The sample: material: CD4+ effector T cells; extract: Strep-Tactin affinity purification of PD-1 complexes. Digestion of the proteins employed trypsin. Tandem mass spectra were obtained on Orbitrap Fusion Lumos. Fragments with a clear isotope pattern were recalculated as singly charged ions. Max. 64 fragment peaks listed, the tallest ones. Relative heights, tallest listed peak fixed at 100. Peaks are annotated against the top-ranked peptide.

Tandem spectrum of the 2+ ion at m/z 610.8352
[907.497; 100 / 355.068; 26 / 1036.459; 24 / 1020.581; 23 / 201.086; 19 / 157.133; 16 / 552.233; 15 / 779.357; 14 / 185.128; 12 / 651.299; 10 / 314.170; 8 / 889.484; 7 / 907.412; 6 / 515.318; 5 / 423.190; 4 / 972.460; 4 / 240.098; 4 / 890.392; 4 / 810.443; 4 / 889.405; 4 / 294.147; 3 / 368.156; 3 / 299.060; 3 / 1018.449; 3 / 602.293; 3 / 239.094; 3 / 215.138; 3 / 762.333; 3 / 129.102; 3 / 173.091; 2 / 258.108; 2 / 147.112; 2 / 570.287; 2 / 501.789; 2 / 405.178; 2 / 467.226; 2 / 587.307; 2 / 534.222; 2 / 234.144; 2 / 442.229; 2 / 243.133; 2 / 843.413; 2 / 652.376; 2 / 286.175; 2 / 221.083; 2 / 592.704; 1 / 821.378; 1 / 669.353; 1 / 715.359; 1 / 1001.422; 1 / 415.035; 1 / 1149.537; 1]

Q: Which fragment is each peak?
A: y1-H2O = 129.102; y1 = 147.112; internal-LA-CO = 157.133; a2 = 173.091; internal-LA = 185.128; b2 = 201.086; internal-EL-CO = 215.138; y2 = 234.144; internal-EL = 243.133; a3 = 286.175; b3 = 314.170; y10-H2O 2+ = 501.789; y5 = 515.318; y6 = 652.376; y8 = 810.443; y9-H2O = 889.484; y9 = 907.497; y10 = 1020.581

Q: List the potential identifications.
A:
* AELPGTHPLASK (confidence 0.99)

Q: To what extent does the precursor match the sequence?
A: The theoretical value, m/z 610.8353, yields a relative error of -0.2 ppm.

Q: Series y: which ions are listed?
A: y1, y2, y5, y6, y8, y9 and y10.